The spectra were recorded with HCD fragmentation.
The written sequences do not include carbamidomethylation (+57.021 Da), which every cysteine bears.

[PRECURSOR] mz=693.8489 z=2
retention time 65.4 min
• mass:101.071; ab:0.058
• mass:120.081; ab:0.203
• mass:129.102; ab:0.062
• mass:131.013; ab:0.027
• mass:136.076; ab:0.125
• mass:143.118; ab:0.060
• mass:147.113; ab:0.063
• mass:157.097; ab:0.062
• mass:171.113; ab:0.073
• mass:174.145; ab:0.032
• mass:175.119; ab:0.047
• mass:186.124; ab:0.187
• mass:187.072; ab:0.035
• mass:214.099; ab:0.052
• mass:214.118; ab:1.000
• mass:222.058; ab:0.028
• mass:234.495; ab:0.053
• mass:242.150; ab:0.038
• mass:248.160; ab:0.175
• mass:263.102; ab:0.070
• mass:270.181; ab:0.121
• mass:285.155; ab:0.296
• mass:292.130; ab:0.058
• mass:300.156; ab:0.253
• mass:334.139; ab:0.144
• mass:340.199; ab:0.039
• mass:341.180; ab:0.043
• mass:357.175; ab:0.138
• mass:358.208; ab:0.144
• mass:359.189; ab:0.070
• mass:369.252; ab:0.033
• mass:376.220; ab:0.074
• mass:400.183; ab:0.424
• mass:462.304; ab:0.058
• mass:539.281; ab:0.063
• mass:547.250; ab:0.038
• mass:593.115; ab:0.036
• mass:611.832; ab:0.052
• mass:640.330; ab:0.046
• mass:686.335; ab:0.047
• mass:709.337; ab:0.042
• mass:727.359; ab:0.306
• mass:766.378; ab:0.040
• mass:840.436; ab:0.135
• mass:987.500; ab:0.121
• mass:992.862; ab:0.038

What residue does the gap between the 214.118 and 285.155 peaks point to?
The gap comes to 71.037. The residue that fits is alanine (A), residue mass 71.037.

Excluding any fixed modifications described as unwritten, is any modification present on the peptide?
Yes, this peptide carries carbamylation on the N-terminus.

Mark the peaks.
{"101.071": "immonium Q", "120.081": "immonium F", "129.102": "y1-H2O", "136.076": "immonium Y", "147.113": "y1", "186.124": "a2", "187.072": "internal AD", "214.118": "b2", "248.160": "y2", "263.102": "internal DF", "285.155": "b3", "292.130": "internal YQ", "300.156": "internal IAD", "334.139": "internal ADF", "358.208": "y3-H2O", "359.189": "y3-NH3", "376.220": "y3", "400.183": "b4", "539.281": "y4", "547.250": "b5", "640.330": "y5", "727.359": "y6"}

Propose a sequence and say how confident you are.
1) (+43.01)-GIADFLSTYQTK: almost certain

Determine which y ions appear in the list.
y1, y2, y3, y4, y5 and y6.

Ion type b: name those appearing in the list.
b2, b3, b4 and b5.

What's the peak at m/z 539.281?
The signal at m/z 539.281 corresponds to y4, namely the last 4 residues (YQTK), charge 1+.

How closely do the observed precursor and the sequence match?
m/z calculated: 693.8486. Resulting error: +0.4 ppm.